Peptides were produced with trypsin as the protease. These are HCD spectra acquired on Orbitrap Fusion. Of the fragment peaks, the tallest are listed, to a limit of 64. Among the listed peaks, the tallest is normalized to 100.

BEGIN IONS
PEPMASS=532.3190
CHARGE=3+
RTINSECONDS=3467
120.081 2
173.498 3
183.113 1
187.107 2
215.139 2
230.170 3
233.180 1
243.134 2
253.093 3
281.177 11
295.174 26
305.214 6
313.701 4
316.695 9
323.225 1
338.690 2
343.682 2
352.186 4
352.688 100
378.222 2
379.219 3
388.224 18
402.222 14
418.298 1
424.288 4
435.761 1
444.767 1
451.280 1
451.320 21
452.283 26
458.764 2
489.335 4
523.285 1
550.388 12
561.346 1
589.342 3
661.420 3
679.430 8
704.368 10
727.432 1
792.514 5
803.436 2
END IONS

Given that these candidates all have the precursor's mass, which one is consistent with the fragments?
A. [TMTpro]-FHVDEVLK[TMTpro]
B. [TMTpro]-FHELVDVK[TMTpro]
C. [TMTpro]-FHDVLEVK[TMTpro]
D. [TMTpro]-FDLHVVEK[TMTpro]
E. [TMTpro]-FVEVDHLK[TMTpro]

Select C ([TMTpro]-FHDVLEVK[TMTpro]). Matched b and y ion counts: 7 for A, 6 for B, 13 for C, 4 for D and 2 for E.

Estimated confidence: firm
Fragment matches: [(120.081, "imm(F)"), (215.139, "int(LE-CO)"), (243.134, "int(LE)"), (253.093, "int(HD)"), (295.174, "b2++"), (305.214, "whole tag"), (343.682, "b3-H2O++"), (352.688, "b3++"), (402.222, "b4++"), (424.288, "a1+"), (451.320, "y1+"), (452.283, "b1+"), (458.764, "b5++"), (523.285, "b6++"), (550.388, "y2+"), (561.346, "a2+"), (589.342, "b2+"), (661.420, "y3-H2O+"), (679.430, "y3+"), (704.368, "b3+"), (792.514, "y4+"), (803.436, "b4+")]